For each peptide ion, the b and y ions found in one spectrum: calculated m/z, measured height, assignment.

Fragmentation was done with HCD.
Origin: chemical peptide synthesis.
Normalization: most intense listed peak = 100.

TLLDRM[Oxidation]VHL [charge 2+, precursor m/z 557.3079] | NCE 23
132.102	3	y1
215.139	18	b2
269.161	21	y2
328.223	2	b3
336.187	3	y5 2+
368.229	1	y3
393.700	1	y6 2+
423.231	1	b7 2+
443.250	7	b4
450.242	12	y7 2+
491.761	100	b8 2+
506.784	3	y8 2+
515.265	1	y4
671.366	9	y5
746.387	4	b6
786.393	7	y6
845.455	28	b7
899.477	16	y7

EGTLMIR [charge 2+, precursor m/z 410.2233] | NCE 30
175.119	29	y1
187.071	3	b2
266.667	3	y4 2+
288.203	48	y2
317.191	1	y5 2+
419.243	100	y3
532.328	28	y4
633.375	10	y5
690.397	8	y6

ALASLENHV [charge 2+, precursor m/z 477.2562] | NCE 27
118.086	6	y1
185.128	51	b2
255.145	9	y2
256.166	9	b3
306.161	3	y5 2+
343.198	3	b4
349.677	2	y6 2+
369.188	6	y3
385.196	5	y7 2+
441.738	2	y8 2+
498.231	13	y4
611.315	19	y5
698.347	43	y6
769.384	100	y7
836.426	2	b8
882.468	3	y8

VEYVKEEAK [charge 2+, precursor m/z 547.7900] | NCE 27
147.113	36	y1
218.150	52	y2
229.118	64	b2
392.182	15	b3
433.735	86	y7 2+
498.256	33	y8 2+
604.330	35	y5
703.398	36	y6
866.462	100	y7
877.430	26	b7
995.504	22	y8

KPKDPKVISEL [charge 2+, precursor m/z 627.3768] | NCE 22
132.102	15	y1
226.155	38	b2
348.177	23	y3
453.792	16	b8 2+
469.277	69	b4
497.308	34	b9 2+
561.830	86	b10 2+
563.329	48	y10 2+
785.477	100	y7
793.493	13	b7
900.504	15	y8
906.577	37	b8
1028.599	28	y9
1125.651	29	y10

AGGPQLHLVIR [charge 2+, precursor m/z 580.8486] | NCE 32
129.066	4	b2
175.119	26	y1
186.087	4	b3
283.140	12	b4
288.203	17	y2
319.211	4	y5 2+
375.753	2	y6 2+
387.271	23	y3
411.199	9	b5
439.782	2	y7 2+
488.309	65	y8 2+
500.355	37	y4
516.819	69	y9 2+
524.283	9	b6
545.330	42	y10 2+
637.414	100	y5
661.342	12	b7
750.498	48	y6
774.426	10	b8
873.494	10	b9
878.557	16	y7
975.610	5	y8
986.578	6	b10
1032.631	3	y9
1089.653	2	y10

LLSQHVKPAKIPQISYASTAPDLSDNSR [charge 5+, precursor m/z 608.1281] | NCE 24
227.175	3	b2
289.630	2	y5 2+
346.172	2	y6 2+
376.194	5	y3
452.212	100	y8 2+
487.731	5	y9 2+
491.221	14	y4
547.666	1	b15 3+
578.253	33	y5
625.700	15	b17 3+
654.711	4	b18 3+
688.393	6	b19 3+
691.337	14	y6
712.072	7	b20 3+
744.382	3	y21 3+
806.364	10	y7
903.417	27	y8
938.046	4	b17 2+
981.562	4	b18 2+
1032.086	4	b19 2+
1067.605	4	b20 2+

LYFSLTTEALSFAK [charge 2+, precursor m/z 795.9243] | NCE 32
147.113	8	y1
218.150	8	y2
277.155	75	b2
365.218	12	y3
424.223	10	b3
452.250	28	y4
511.255	8	b4
565.334	15	y5
636.372	18	y6
765.414	17	y7
866.462	34	y8
967.509	100	y9
1080.594	38	y10
1167.626	51	y11
1314.694	46	y12
1477.757	5	y13

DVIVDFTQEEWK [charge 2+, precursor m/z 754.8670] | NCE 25
147.113	6	y1
215.103	76	b2
328.187	100	b3
333.192	13	y2
410.695	1	y6 2+
427.255	17	b4
462.235	6	y3
484.230	1	y7 2+
541.743	1	y8 2+
542.282	6	b5
591.277	13	y4
647.819	14	y10 2+
689.350	4	b6
719.336	9	y5
790.398	2	b7
820.384	22	y6
918.457	1	b8
967.452	27	y7
1047.499	1	b9
1082.479	92	y8
1176.542	2	b10
1181.547	76	y9
1294.631	16	y10
1362.621	1	b11

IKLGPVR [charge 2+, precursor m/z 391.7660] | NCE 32
175.119	9	y1
242.186	7	b2
271.176	1	y5 2+
274.187	1	y2
335.224	14	y6 2+
355.270	3	b3
371.240	4	y3
412.292	1	b4
428.262	37	y4
541.346	100	y5
669.441	12	y6

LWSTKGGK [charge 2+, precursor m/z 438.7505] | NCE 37
147.113	33	y1
204.134	11	y2
261.156	55	y3
300.171	16	b2
382.208	3	y7 2+
387.203	2	b3
389.251	28	y4
490.298	32	y5
577.330	100	y6
763.410	28	y7

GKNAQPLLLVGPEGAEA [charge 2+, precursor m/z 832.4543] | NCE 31
186.124	6	b2
219.098	10	y2
290.135	1	y3
300.167	1	b3
347.156	5	y4
371.204	5	b4
468.287	3	b9 2+
476.199	1	y5
499.262	40	b5
573.251	35	y6
596.315	5	b6
630.273	100	y7
659.380	3	b13 2+
687.891	6	b14 2+
709.399	15	b7
723.409	5	b15 2+
729.341	28	y8
787.930	2	b16 2+
822.483	38	b8
842.425	24	y9
935.567	28	b9
955.509	4	y10
1034.636	59	b10
1091.657	23	b11
1165.646	18	y12
1317.753	7	b13
1374.774	3	b14
1445.811	7	b15